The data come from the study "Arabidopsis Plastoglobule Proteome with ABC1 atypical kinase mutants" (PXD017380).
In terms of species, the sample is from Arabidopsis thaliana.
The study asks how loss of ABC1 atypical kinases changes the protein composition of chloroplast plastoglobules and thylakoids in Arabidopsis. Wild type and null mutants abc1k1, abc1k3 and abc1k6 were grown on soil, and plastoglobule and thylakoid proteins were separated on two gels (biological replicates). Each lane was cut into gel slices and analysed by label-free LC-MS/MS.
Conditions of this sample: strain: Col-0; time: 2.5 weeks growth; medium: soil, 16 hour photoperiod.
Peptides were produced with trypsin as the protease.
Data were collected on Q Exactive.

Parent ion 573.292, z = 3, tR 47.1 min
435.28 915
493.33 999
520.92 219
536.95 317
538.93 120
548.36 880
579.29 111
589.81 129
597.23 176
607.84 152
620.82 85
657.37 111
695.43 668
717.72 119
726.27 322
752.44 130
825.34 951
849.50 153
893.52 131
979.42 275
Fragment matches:
| m/z | ion |
|---|---|
| 435.28 | y3 |
| 548.36 | y4 |
| 695.43 | y5 |
| 893.52 | y7 |
| 597.23 | b5 |
| 726.27 | b6 |
| 825.34 | b7 |
Proposed sequence: DMNVIEVPTFLFIR plus an aluminium ion in place of three protons (+23.958 Da), site not determined (40%); alternatively other (60%)
Precursor neutral mass: 1716.854 Da